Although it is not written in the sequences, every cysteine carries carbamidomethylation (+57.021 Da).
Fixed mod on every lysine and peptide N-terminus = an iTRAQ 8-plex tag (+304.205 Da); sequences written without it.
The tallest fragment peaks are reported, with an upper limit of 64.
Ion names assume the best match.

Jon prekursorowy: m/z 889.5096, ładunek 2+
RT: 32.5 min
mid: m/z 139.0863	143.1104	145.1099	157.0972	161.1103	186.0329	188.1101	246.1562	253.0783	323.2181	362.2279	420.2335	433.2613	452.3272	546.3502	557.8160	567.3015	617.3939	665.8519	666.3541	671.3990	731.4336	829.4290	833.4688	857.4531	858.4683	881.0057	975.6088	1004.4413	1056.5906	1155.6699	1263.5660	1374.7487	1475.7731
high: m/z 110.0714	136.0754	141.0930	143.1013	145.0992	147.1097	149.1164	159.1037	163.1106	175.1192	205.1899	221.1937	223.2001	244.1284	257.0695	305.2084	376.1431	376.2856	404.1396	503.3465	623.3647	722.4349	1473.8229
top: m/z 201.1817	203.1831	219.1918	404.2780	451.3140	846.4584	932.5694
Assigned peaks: a1 376.2856, b1 404.2780, y1 451.3140, b2 503.3465, b3 617.3939, y3 623.3647, y4 722.4349, b4 731.4336, b5-NH3 829.4290, b5 846.4584, precursor-NH3²⁺ 881.0057, y6 932.5694, b7 1056.5906, b8 1155.6699, y10 1374.7487
Possible identities:
1. VVNNDPIVGDK	99%
Modified residues: only the fixed ones | Precursor mass error: -8.4 ppm | Share of listed intensity explained: 32% | Backbone bonds with an ion: 8 of 10 | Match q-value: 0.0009 | Neutral mass: 1777.005 Da

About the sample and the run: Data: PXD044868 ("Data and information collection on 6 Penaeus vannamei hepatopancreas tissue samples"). The sample was taken from Penaeus vannamei. Protein cleavage by trypsin. The experiment used Q Exactive HF as its mass spectrometer.